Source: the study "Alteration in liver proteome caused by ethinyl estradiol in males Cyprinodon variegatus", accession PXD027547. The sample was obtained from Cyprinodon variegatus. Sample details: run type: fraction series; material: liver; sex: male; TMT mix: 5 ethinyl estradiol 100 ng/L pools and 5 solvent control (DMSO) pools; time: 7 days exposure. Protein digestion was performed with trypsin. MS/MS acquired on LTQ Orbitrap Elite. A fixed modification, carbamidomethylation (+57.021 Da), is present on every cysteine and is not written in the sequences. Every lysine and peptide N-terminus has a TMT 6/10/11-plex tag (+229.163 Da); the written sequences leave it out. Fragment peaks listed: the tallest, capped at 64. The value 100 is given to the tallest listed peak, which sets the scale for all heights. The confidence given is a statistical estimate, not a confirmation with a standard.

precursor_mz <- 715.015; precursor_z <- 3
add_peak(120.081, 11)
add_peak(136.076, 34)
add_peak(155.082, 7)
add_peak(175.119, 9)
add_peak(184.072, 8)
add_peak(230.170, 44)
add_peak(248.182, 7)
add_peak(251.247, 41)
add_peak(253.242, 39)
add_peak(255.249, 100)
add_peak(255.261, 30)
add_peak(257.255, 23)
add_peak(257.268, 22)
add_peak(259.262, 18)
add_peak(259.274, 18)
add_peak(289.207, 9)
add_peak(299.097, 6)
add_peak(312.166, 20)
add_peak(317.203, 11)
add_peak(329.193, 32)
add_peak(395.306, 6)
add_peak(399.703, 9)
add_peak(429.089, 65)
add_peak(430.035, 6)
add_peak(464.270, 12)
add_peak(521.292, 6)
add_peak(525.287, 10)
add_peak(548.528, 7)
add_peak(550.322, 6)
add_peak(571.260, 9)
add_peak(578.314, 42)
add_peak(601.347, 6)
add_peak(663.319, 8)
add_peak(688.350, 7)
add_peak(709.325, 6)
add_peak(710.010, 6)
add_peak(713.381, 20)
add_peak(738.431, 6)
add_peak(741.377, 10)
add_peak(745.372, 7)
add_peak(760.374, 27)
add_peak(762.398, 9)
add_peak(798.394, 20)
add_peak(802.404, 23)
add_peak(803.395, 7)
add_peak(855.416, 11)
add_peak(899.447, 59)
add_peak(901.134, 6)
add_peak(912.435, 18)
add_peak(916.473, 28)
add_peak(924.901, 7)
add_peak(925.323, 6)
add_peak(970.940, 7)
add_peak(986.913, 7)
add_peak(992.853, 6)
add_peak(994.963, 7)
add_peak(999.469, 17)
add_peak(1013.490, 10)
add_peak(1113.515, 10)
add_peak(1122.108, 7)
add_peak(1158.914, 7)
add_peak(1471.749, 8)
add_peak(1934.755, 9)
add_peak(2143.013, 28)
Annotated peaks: 175.119 (y1 +R), 329.193 (y3 +PG), 762.398 (y7), 916.473 (y9 +PG), 317.203 (b1 +S), 464.270 (b2 +F), 521.292 (b3 +G), 578.314 (b4 +G), 741.377 (b5 +Y), 798.394 (b6 +G), 855.416 (b7 +G), 912.435 (b8 +G), 999.469 (b9 +S), 1113.515 (b10 +N), 312.166 (y3-NH3), 525.287 (y5-NH3), 688.350 (y6-NH3), 745.372 (y7-NH3), 802.404 (y8-NH3), 899.447 (y9-NH3), 1013.490 (y10-NH3), 289.207 (a1), 550.322 (a4), 713.381 (a5), 2143.013 (prec), 120.081 (imm F), 136.076 (imm Y), 230.170 (tag ion)
Top candidate: SFGGYGGGSNNPGGYGRPGR
ID confidence: 0.99
Modifications: only the fixed ones
Chemical formula: C89[13C]4H136N29[15N]O29
Explained intensity: 48%
Cleavages seen: 14 of 19
Protein's organism: Cyprinodon variegatus
Measured neutral mass: 2142.023 Da
Order not fixed by the main ion series: P12-G13, G14-R17, P18-G19